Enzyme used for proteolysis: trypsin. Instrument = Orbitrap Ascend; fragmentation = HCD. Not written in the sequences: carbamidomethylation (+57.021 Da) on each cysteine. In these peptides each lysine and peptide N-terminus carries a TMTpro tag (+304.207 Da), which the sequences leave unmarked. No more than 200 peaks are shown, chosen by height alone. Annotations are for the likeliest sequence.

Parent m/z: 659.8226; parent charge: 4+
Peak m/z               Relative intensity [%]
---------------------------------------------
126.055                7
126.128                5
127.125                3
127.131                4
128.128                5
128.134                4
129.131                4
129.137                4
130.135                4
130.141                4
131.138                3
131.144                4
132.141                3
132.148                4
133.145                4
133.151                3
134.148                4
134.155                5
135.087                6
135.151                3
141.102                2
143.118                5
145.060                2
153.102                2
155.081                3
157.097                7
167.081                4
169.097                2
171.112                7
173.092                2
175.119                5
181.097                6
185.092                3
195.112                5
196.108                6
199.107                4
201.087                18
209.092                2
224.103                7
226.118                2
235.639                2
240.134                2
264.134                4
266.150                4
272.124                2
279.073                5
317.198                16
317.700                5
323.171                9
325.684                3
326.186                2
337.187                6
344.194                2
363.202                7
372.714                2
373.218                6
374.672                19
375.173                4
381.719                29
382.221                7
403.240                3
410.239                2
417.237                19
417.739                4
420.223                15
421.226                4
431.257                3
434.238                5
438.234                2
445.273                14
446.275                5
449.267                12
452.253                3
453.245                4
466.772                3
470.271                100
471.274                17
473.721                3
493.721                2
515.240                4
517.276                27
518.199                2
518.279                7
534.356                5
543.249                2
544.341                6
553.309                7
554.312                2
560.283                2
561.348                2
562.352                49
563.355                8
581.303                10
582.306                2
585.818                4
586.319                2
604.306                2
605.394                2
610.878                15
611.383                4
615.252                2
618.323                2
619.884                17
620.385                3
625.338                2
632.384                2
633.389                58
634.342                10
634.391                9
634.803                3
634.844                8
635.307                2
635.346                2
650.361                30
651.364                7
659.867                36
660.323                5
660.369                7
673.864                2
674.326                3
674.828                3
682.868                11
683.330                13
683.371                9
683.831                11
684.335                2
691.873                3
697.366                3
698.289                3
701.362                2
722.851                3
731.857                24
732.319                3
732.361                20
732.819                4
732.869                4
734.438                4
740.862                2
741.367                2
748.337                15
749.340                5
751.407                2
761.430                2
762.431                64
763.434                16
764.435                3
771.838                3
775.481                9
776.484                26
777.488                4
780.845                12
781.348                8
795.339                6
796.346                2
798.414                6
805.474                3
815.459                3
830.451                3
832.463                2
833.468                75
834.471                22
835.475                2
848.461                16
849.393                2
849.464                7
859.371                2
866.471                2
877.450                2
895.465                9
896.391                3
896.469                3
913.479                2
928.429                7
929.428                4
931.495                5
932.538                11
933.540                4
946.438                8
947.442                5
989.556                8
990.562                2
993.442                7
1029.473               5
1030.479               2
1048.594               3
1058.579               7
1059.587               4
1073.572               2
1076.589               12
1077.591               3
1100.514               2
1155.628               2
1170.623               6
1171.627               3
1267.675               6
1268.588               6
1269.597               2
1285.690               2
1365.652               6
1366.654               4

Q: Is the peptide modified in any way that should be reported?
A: Yes. Modification(s): phosphorylation on T15 and phosphorylation on T19.

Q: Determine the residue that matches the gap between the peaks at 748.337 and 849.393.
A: The spacing comes out at 101.056. That corresponds to threonine (T), residue mass 101.048.

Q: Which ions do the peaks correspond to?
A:
* 126.128 = reporter ion
* 127.125 = reporter ion
* 127.131 = reporter ion
* 128.128 = reporter ion
* 128.134 = reporter ion
* 129.131 = reporter ion
* 129.137 = reporter ion
* 130.135 = reporter ion
* 130.141 = reporter ion
* 131.138 = reporter ion
* 131.144 = reporter ion
* 132.141 = reporter ion
* 132.148 = reporter ion
* 133.145 = reporter ion
* 133.151 = reporter ion
* 134.148 = reporter ion
* 134.155 = reporter ion
* 135.151 = reporter ion
* 141.102 = int PA-28
* 143.118 = int AV-28
* 145.060 = int GS
* 157.097 = int VG
* 167.081 = int SP-18
* 169.097 = int PA
* 171.112 = int AV
* 173.092 = int AE-28
* 175.119 = y1
* 181.097 = int PT-18
* 185.092 = int SP
* 195.112 = int PP
* 199.107 = int PT
* 201.087 = int AE
* 235.639 = y4^2+
* 240.134 = int PAA
* 266.150 = int PPA
* 272.124 = int AEA
* 279.073 = int T[Phospho]P
* 325.684 = y6-98^2+
* 326.186 = y6-98^2+ iso1
* 337.187 = int PPAA
* 363.202 = int PPPA
* 373.218 = y3
* 374.672 = y6^2+
* 375.173 = y6^2+ iso1
* 431.257 = b2-18
* 434.238 = int PPPAA
* 449.267 = b2
* 453.245 = y4-17
* 470.271 = y4
* 471.274 = y4 iso1
* 473.721 = y8^2+
* 515.240 = y9-98^2+
* 518.199 = int PPAAT[Phospho]
* 534.356 = a3
* 544.341 = b3-18
* 553.309 = y5-98
* 554.312 = y5-98 iso1
* 562.352 = b3
* 563.355 = b3 iso1
* 605.394 = a4
* 615.252 = int PPPAAT[Phospho]
* 633.389 = b4
* 634.391 = b4 iso1
* 634.803 = y12-98^2+
* 635.307 = y12-98^2+ iso1
* 650.361 = y6-98
* 651.364 = y6-98 iso1
* 683.330 = y13-98^2+
* 683.831 = y13-98^2+ iso1
* 684.335 = y13-98^2+ iso2
* 731.857 = y14-98^2+
* 732.319 = y13^2+
* 732.361 = y14-98^2+ iso1
* 732.819 = y13^2+ iso1
* 732.869 = y14-98^2+ iso2
* 734.438 = a5
* 748.337 = y6
* 749.340 = y6 iso1
* 751.407 = y7-98
* 762.431 = b5
* 763.434 = b5 iso1
* 764.435 = b5 iso2
* 771.838 = y14-18^2+
* 780.845 = y14^2+
* 781.348 = y14^2+ iso1
* 805.474 = a6
* 815.459 = b6-18
* 833.468 = b6
* 834.471 = b6 iso1
* 835.475 = b6 iso2
* 848.461 = y8-98
* 849.393 = y7
* 849.464 = y8-98 iso1
* 928.429 = y8-18
* 929.428 = y8-18 iso1
* 932.538 = b7
* 933.540 = b7 iso1
* 946.438 = y8
* 947.442 = y8 iso1
* 989.556 = b8
* 990.562 = b8 iso1
* 993.442 = y19-18^2+
* 1029.473 = y9-98
* 1030.479 = y9-98 iso1
* 1048.594 = a9
* 1058.579 = b9-18
* 1059.587 = b9-18 iso1
* 1076.589 = b9
* 1077.591 = b9 iso1
* 1100.514 = y10-98
* 1155.628 = b10-18
* 1365.652 = y13-98
* 1366.654 = y13-98 iso1

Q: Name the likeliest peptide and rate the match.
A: GSLAEAVGSPPPAAT[Phospho]PTPT[Phospho]PPTR, probability 99%

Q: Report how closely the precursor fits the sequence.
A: By calculation the m/z is 659.8228, which means an error of -0.3 ppm.